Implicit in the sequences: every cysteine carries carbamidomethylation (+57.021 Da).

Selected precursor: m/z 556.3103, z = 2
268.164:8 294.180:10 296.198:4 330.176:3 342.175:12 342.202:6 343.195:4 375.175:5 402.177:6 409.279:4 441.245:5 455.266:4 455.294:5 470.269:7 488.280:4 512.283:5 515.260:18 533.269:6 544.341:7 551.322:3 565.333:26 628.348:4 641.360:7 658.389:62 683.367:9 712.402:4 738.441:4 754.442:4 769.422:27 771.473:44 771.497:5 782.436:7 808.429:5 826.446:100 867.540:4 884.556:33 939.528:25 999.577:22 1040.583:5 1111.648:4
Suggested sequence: ATLGGFGTIFK
Probability: 0.99
Alternatives: none found
Mods: none
Molecular formula: C53H82N12O14
Matched intensity: 43%
From protein: Chemotaxis motA protein (motA, A0A0H3C5K4)
Protein positions: 58-68
Neutral mass: 1110.606 Da
Ion assignments:
268.164,b3-H2O
294.180,y2
343.195,b4
470.269,y9++
512.283,y10-NH3++
565.333,y5
712.402,y6
769.422,y7
808.429,y8-H2O
826.446,y8
939.528,y9
1040.583,y10
Likely interfering peptide: LDLLNNLVAK [z=2] - b3 342.202, y5 544.341, y6 658.389, b6 683.367, y7 771.473, y8 884.556, y9 999.577

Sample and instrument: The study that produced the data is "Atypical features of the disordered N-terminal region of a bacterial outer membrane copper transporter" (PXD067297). Source species: Caulobacter vibrioides NA1000. The sample: strain: NA1000; medium: PYE. Digest: trypsin. Acquired on timsTOF Pro.